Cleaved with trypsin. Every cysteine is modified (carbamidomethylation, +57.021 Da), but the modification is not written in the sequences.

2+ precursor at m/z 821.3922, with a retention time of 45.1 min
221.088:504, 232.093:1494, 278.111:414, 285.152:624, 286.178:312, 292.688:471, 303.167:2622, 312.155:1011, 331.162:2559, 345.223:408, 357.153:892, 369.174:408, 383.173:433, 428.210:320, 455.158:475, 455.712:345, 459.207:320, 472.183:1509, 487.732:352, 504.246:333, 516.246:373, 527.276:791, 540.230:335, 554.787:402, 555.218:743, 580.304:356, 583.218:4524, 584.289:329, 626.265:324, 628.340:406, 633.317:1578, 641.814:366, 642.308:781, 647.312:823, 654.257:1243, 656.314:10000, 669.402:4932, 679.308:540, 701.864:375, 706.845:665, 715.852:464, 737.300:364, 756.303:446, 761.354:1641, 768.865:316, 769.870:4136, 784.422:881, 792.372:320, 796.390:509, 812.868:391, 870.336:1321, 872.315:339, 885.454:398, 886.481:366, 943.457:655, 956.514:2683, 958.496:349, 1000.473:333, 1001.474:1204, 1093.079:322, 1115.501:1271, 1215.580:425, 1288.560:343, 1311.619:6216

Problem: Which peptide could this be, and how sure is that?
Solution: SSGVPVDGFYTEEVR
Chance of being right: 0.99
Runners-up: -

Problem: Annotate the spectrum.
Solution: y(11)++ (656.314); y(11)+ (1311.619); a(4)+ (303.167); b(4)+ (331.162); y(5)+ (633.317); b(3)+ (232.093); y(9)+ (1115.501); int(PVD) (312.155); y(11)-H2O++ (647.312); b(6)+ (527.276); b(7)+ (642.308); y(7)+ (943.457); int(PVDGFY) (679.308); y(6)+ (796.390); int(PVDG) (369.174); parent-NH3++ (812.868); int(PVDGF) (516.246); y(8)+ (1000.473); b(5)+ (428.210); int(TEEV) (459.207); y(14)-H2O++ (768.865)